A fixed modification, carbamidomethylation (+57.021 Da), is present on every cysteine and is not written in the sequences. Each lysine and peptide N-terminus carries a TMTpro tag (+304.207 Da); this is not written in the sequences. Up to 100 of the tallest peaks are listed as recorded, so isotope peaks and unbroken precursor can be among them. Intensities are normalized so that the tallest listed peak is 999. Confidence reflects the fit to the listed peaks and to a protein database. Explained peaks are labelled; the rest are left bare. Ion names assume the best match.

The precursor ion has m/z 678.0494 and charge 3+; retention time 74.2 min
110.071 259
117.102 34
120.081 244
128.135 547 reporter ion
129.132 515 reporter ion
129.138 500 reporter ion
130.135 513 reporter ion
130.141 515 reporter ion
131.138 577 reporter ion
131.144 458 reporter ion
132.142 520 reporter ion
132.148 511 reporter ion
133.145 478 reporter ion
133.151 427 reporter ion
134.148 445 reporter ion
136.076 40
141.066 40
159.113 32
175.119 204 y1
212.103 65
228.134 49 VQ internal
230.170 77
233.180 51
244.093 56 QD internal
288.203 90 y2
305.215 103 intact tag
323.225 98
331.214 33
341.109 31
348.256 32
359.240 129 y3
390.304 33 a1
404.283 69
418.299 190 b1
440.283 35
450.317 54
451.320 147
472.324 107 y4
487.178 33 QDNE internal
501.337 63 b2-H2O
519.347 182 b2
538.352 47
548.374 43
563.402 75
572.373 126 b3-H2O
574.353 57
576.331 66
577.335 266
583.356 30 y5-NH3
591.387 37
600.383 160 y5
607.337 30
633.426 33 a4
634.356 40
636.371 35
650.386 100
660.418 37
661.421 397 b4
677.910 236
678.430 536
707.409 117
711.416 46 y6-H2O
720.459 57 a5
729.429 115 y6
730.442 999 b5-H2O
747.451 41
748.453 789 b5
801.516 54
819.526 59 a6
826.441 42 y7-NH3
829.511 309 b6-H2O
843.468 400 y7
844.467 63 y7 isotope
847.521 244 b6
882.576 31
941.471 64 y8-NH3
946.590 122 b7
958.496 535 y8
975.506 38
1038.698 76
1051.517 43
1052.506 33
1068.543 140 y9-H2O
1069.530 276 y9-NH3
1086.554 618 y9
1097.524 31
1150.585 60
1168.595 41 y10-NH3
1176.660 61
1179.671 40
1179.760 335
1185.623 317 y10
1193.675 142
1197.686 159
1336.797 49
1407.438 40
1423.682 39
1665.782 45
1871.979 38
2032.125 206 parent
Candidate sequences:
#1 LTAASVVQDNEQLALR [99%]
Formula: C81[13C]7H151N23[15N]2O29; Error: -1.1 ppm; Intensity explained: 75%; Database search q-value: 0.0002; Source protein: von Willebrand factor A domain containing 5B2 (Vwa5b2, D4A7U5); Location: 892-907; Order not fixed by the main ion series: none

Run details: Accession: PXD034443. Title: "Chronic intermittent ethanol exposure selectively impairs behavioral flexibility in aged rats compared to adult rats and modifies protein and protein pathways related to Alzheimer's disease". Taxon: Rattus norvegicus. Protease: trypsin. Instrument | Q Exactive HF.